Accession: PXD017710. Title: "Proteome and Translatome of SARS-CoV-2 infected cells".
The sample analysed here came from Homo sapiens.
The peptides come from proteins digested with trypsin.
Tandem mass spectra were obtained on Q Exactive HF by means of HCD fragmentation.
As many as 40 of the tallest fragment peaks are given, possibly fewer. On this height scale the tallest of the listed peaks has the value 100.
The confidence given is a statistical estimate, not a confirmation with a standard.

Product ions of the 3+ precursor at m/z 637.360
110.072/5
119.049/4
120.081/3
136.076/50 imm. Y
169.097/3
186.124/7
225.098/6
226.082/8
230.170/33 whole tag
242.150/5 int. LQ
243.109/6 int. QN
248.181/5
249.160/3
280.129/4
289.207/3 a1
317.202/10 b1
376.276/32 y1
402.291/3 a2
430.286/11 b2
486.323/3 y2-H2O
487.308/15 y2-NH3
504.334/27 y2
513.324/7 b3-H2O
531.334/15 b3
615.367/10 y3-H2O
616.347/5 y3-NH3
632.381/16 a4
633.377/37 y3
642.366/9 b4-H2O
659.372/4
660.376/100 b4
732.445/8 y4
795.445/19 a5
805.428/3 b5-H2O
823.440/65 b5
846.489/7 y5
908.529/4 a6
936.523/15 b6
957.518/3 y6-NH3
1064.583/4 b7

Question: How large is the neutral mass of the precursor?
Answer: 1909.058 Da, from (m/z − 1.00728) × 3.

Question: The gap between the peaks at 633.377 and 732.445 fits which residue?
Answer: Observed 99.068, residue mass 99.068, matched to valine (V).

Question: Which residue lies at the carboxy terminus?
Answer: Lysine, K.

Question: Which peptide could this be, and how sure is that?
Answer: [TMT6plex]-SLTEYLQNVEQK[TMT6plex] (confident, 99%)

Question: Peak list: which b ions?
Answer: b1, b2, b3, b4, b5, b6 and b7.

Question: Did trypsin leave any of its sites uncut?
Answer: Count: 0.